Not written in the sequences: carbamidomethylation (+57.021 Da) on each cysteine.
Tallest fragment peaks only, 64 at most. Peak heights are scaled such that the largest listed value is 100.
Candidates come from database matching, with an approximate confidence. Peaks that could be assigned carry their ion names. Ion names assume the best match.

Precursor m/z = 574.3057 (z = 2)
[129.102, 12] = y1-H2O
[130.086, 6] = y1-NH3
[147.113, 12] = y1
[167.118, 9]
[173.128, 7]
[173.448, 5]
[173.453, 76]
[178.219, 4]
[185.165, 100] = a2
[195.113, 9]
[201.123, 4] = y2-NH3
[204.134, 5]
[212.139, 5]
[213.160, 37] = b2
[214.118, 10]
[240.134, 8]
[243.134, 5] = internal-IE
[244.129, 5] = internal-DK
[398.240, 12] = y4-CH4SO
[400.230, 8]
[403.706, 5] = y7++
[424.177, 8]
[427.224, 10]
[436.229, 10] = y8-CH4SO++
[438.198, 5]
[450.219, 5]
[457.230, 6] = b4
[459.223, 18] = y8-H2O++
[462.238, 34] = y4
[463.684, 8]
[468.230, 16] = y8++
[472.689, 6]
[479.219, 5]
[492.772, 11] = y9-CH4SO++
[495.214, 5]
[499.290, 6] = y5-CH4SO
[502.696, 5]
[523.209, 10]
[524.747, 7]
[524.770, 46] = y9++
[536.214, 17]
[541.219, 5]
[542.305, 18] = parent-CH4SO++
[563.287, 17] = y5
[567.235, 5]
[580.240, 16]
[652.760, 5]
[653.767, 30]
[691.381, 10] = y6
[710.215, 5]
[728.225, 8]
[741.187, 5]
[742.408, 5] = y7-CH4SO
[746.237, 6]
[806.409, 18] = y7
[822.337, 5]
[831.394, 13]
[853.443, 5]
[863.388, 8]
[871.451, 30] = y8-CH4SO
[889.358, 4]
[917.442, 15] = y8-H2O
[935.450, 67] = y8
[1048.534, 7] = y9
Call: VIEDKTPM[Oxidation]AK 99%
Calculated monoisotopic mass: 1146.5955 Da
Precursor error: +1.2 ppm
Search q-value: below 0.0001
Taxon: Sulfurospirillum multivorans

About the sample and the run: Species in the dataset: Sulfurospirillum multivorans and Sulfurospirillum cavolei NBRC 109482. Sample conditions: material: cells; extract: crude extract, short SDS gel cleanup. The protease here was trypsin. Acquired on Orbitrap Fusion with HCD.